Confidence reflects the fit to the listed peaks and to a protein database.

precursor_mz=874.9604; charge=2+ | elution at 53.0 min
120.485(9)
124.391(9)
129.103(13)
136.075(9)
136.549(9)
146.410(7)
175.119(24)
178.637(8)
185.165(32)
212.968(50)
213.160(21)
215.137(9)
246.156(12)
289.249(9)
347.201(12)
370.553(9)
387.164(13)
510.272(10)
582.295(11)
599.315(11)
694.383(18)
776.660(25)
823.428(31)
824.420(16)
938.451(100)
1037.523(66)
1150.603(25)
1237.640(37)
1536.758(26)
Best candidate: VIGNQSLVN(deam)ELAYTAR
Match confidence: very strong
Modifications: deamidation on N9
Molecular formula: C76H125N21O26
Theoretical neutral mass: 1747.9105 Da
Precursor mass error: -2.4 ppm
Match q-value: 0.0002
Observed mass: 1747.906 Da
Order taken from the database: V1-I2, G3-Q5, L11-A12
Peak annotations:
immonium Y	136.08
y1	175.12
a2	185.17
b2	213.16
y2	246.16
y3	347.20
y4	510.27
b6-NH3	582.30
b6	599.32
y6	694.38
y7	823.43
y8	938.45
y9	1037.52
y10	1150.60
y11	1237.64
y14	1536.76

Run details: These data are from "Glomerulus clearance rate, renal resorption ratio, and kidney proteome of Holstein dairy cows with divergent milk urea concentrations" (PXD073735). The sample was obtained from Bos taurus. The peptides result from digestion with trypsin. Mass spectrometer: Q Exactive HF.